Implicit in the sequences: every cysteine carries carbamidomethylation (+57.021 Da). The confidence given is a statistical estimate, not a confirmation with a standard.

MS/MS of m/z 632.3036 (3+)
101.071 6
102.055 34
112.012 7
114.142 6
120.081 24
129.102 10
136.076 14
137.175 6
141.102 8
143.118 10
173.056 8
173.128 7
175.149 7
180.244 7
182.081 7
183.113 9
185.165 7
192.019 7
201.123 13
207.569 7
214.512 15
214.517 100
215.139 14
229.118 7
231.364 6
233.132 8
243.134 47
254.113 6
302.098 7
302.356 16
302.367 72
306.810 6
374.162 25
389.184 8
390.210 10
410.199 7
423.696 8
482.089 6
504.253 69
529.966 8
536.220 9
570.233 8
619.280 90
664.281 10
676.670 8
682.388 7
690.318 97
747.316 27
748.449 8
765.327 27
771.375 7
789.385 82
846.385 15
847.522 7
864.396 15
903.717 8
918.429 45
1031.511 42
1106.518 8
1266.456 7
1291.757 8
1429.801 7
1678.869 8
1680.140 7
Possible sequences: {"M[Oxidation]IQM[Oxidation]QTVLEVADNSGAR": "high, 99%"}
Modified residues: oxidation on M1 and oxidation on M4
Elemental formula: C76H131N23O29S2
Theoretical neutral mass: 1893.8924 Da
Bonds covered: 11 of 16
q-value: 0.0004
Species: Legionella pneumophila
Measured neutral mass: 1893.889 Da
Annotation: 390.210 y4+, 504.253 y5+, 619.280 y6+, 690.318 y7+, 789.385 y8+, 918.429 y9+, 1031.511 y10+, 389.184 b3+, 536.220 b4+, 664.281 b5+, 765.327 b6+, 864.396 b7+, 1106.518 b9+, 771.375 y8-H2O+, 747.316 b6-H2O+, 846.385 b7-H2O+, 233.132 a2+, 173.128 int(TV-CO), 183.113 int(TV-H2O), 201.123 int(TV), 215.139 int(LE-CO), 229.118 int(EV), 243.134 int(LE), 101.071 immonium Q, 102.055 immonium E

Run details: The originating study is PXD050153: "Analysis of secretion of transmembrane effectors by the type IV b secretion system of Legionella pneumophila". Biological source: Legionella pneumophila. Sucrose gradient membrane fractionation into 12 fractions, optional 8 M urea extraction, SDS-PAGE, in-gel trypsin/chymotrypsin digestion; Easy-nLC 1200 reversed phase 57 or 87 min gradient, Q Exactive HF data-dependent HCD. Cleaved with trypsin. Frag. method: HCD.